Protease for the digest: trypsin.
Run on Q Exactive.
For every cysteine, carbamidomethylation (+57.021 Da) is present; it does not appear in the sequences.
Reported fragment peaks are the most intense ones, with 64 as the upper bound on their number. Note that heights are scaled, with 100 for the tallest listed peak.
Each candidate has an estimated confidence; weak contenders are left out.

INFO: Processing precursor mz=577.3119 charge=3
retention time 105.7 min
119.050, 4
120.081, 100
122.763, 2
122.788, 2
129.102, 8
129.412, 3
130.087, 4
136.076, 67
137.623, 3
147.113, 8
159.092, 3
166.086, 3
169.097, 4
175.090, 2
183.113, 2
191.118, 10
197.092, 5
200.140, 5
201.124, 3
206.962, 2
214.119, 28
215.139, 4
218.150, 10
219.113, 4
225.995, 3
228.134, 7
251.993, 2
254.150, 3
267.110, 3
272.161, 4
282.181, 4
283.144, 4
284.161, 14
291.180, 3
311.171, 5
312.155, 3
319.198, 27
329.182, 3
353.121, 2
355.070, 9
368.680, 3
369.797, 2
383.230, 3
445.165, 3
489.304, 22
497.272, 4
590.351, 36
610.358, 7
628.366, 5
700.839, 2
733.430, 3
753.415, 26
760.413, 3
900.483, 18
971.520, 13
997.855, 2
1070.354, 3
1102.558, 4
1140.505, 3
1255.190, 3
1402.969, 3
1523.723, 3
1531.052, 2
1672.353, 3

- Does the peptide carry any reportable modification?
  No modification to report.

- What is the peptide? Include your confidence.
  VNITSIMAFYTGITAK 0.99

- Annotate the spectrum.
  y1 at 147.113 | y2 at 218.150 | y3 at 319.198 | y5 at 489.304 | y6 at 590.351 | y7 at 753.415 | y8 at 900.483 | y9 at 971.520 | y10 at 1102.558 | b2 at 214.119 | b6 at 628.366 | y1-H2O at 129.102 | y1-NH3 at 130.087 | y2-H2O at 200.140 | y2-NH3 at 201.124 | b2-NH3 at 197.092 | b5-H2O at 497.272 | b6-H2O at 610.358 | internal-AF-CO at 191.118 | internal-IT at 215.139 | internal-AF at 219.113 | internal-NI at 228.134 | internal-TGI-H2O at 254.150 | internal-TGI at 272.161 | internal-NIT-H2O at 311.171 | internal-NIT at 329.182 | imm F at 120.081 | imm Y at 136.076